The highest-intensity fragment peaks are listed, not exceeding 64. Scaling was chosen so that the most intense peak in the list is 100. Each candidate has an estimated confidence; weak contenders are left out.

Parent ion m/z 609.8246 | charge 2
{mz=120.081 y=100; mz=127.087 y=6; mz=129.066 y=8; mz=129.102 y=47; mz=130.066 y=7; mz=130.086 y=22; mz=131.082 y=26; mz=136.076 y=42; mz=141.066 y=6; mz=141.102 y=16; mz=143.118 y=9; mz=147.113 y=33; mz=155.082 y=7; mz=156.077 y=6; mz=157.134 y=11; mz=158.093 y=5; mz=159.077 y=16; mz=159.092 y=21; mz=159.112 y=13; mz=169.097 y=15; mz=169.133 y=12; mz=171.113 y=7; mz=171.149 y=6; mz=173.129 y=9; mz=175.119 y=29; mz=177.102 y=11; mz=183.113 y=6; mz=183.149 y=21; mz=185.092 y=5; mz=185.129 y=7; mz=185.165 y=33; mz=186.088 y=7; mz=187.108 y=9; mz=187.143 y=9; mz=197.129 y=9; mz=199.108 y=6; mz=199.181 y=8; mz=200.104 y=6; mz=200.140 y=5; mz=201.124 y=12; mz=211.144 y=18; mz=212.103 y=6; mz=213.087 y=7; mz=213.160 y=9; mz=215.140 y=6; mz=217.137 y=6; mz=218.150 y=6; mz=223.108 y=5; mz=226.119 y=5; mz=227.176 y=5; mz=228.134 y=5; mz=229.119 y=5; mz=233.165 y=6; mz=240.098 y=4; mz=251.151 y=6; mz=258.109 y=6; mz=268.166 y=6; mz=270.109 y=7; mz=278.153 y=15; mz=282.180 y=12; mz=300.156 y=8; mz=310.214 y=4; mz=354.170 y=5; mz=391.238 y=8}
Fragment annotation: 147.113 y(1) | 278.153 y(2) | 391.238 y(3) | 159.077 b(2) | 129.102 y(1)-H2O | 130.086 y(1)-NH3 | 141.066 b(2)-H2O | 270.109 b(3)-NH3 | 131.082 a(2)
Putative IDs: {"SAQELADIIMK": "90%"}
Chemical formula: C52H91N13O18S
Precursor mass error: +1.7 ppm
Matched intensity: 22%
Backbone bonds with an ion: 4 of 10
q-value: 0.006
Neutral mass: 1217.635 Da

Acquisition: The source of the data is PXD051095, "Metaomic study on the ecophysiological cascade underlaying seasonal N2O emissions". Experimental condition: organism: wastewater treatment plant microbial community; extract: total protein, tryptic peptides. Enzyme used for proteolysis: trypsin. Recorded with HCD fragmentation (instrument: Q Exactive Plus).